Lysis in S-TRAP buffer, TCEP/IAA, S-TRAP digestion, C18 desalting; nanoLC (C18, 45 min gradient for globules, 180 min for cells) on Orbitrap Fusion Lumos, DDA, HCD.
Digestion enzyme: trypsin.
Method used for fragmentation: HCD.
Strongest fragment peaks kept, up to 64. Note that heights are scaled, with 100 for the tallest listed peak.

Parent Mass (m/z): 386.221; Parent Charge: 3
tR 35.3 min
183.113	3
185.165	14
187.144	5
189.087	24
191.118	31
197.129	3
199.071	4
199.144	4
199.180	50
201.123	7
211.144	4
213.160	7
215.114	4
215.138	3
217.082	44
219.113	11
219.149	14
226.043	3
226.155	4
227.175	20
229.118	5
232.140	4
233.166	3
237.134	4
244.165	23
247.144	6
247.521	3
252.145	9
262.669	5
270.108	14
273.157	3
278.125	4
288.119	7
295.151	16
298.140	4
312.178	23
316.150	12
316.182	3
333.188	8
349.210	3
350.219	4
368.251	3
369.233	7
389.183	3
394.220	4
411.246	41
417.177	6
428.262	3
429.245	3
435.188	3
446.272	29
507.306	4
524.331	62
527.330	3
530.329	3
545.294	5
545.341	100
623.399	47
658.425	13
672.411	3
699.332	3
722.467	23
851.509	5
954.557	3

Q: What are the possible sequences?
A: FASEVVLVHR (high, 99%)

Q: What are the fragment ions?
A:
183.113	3 unknown
185.165	14 unknown
187.144	5 unknown
189.087	24 unknown
191.118	31 a2+
197.129	3 unknown
199.071	4 unknown
199.144	4 unknown
199.180	50 unknown
201.123	7 unknown
211.144	4 unknown
213.160	7 unknown
215.114	4 unknown
215.138	3 unknown
217.082	44 unknown
219.113	11 b2+
219.149	14 unknown
226.043	3 unknown
226.155	4 unknown
227.175	20 unknown
229.118	5 unknown
232.140	4 unknown
233.166	3 unknown
237.134	4 unknown
244.165	23 unknown
247.144	6 unknown
247.521	3 unknown
252.145	9 unknown
262.669	5 y4++
270.108	14 internal-ASE-H2O
273.157	3 unknown
278.125	4 unknown
288.119	7 internal-ASE
295.151	16 y2-NH3+
298.140	4 internal-SEV-H2O
312.178	23 y2+
316.150	12 internal-SEV
316.182	3 unknown
333.188	8 unknown
349.210	3 unknown
350.219	4 internal-LVH
368.251	3 unknown
369.233	7 unknown
389.183	3 unknown
394.220	4 y3-NH3+
411.246	41 y3+
417.177	6 b4-H2O+
428.262	3 unknown
429.245	3 unknown
435.188	3 b4+
446.272	29 unknown
507.306	4 y4-NH3+
524.331	62 y4+
527.330	3 unknown
530.329	3 unknown
545.294	5 unknown
545.341	100 unknown
623.399	47 y5+
658.425	13 unknown
672.411	3 unknown
699.332	3 unknown
722.467	23 y6+
851.509	5 y7+
954.557	3 unknown
Likely co-fragmented peptide: IIVLTGR, charge 2, m/z 386.26; its peaks: 227.175 [b2+], 232.140 [y2+], 333.188 [y3+], 446.272 [y4+], 545.341 [y5+], 658.425 [y6+]